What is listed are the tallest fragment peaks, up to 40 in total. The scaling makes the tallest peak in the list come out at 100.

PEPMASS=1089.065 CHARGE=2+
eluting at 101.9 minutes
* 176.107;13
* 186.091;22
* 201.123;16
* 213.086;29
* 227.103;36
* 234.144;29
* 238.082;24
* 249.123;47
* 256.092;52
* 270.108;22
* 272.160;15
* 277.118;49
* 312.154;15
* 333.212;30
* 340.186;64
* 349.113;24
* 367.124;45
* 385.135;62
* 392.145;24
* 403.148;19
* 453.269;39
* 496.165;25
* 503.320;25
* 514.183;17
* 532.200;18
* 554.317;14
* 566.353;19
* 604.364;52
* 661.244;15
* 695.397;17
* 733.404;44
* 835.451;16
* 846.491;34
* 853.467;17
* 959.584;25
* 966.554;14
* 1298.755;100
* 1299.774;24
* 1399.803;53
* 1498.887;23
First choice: FEDGTEVTPELLIETGLVSK
Assignment confidence: 99%
Mods: none; Molecular formula: C97H157N21O35; Calculated monoisotopic mass: 2176.1151 Da; Protein: Large ribosomal subunit protein uL15 (rplO, A0A0B6AQF7); Observed mass: 2176.115 Da
Fragment annotation:
* 176.107;13 "none"
* 186.091;22 "none"
* 201.123;16 "internal VT"
* 213.086;29 "none"
* 227.103;36 "internal PE"
* 234.144;29 "y2"
* 238.082;24 "none"
* 249.123;47 "a2"
* 256.092;52 "none"
* 270.108;22 "none"
* 272.160;15 "internal TGL"
* 277.118;49 "b2"
* 312.154;15 "none"
* 333.212;30 "y3"
* 340.186;64 "internal PEL"
* 349.113;24 "none"
* 367.124;45 "none"
* 385.135;62 "none"
* 392.145;24 "b3"
* 403.148;19 "internal EDGT"
* 453.269;39 "internal PELL"
* 496.165;25 "none"
* 503.320;25 "y5"
* 514.183;17 "none"
* 532.200;18 "b5-18"
* 554.317;14 "none"
* 566.353;19 "internal PELLI"
* 604.364;52 "y6"
* 661.244;15 "b6-18"
* 695.397;17 "internal PELLIE"
* 733.404;44 "y7"
* 835.451;16 "none"
* 846.491;34 "y8"
* 853.467;17 "none"
* 959.584;25 "y9"
* 966.554;14 "none"
* 1298.755;100 "y12"
* 1299.774;24 "none"
* 1399.803;53 "y13"
* 1498.887;23 "none"

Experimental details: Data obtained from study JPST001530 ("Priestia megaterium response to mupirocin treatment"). The analysed material came from Priestia megaterium NBRC 15308 = ATCC 14581. The protein sample was treated with trypsin for digestion. Instrument: Q Exactive.